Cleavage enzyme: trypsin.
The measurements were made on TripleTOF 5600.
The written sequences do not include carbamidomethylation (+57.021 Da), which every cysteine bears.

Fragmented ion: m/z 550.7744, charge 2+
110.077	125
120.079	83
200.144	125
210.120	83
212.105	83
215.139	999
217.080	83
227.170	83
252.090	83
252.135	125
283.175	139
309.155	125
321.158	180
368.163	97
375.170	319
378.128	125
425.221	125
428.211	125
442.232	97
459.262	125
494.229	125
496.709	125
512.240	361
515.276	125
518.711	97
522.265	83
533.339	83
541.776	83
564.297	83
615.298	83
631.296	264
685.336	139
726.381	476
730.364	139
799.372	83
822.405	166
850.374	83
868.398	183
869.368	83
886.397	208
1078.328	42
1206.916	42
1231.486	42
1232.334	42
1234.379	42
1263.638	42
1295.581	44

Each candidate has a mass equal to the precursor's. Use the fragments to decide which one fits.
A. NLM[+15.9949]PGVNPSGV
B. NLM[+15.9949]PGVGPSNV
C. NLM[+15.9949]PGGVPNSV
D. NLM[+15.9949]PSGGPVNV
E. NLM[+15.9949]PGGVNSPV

Answer: E
Matches (b and y ions) = 2 for A, 3 for B, 4 for C, 2 for D and 7 for E.

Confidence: 0.99
Explained peaks:
215.139: y2
515.276: y5
726.381: y8
375.170: b3
685.336: b7
799.372: b8
886.397: b9
210.120: b2-H2O
522.265: b6-CH4SO
822.405: b9-CH4SO
868.398: b9-H2O
869.368: b9-NH3
541.776: precursor-H2O^2+